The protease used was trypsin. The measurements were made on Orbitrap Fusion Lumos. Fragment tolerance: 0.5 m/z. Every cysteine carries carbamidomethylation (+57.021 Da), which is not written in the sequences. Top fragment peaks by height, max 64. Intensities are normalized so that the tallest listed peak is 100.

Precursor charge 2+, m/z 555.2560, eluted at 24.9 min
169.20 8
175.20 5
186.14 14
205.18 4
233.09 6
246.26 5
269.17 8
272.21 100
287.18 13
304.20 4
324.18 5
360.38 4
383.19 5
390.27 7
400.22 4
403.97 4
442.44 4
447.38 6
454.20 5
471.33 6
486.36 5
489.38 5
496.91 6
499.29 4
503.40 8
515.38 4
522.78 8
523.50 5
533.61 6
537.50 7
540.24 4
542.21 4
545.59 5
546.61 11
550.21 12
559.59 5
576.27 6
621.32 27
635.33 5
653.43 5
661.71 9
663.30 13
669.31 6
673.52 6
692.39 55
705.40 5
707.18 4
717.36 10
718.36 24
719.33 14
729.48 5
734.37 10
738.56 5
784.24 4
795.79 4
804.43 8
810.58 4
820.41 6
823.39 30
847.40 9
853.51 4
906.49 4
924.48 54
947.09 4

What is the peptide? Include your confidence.
1. GQTMAAYDPR - high, 99%

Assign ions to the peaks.
- 169.20: b2-NH3
- 175.20: y1
- 186.14: b2
- 269.17: b3-H2O
- 272.21: y2
- 287.18: b3
- 390.27: a4
- 400.22: b4-H2O
- 471.33: b5-H2O
- 489.38: b5
- 542.21: b6-H2O
- 546.61: precursor-H2O^2
- 550.21: y4
- 621.32: y5
- 692.39: y6
- 705.40: b7-H2O
- 820.41: b8-H2O
- 823.39: y7
- 906.49: y8-H2O
- 924.48: y8

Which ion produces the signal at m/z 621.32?
m/z 621.32 represents y5, namely the last 5 residues (AYDPR), charge 1+.

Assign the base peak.
The annotation at m/z 272.21 is y2, which stands for the last 2 residues (PR), charge 1+.

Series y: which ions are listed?
y1, y2, y4, y5, y6, y7 and y8.

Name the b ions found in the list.
b2, b3 and b5.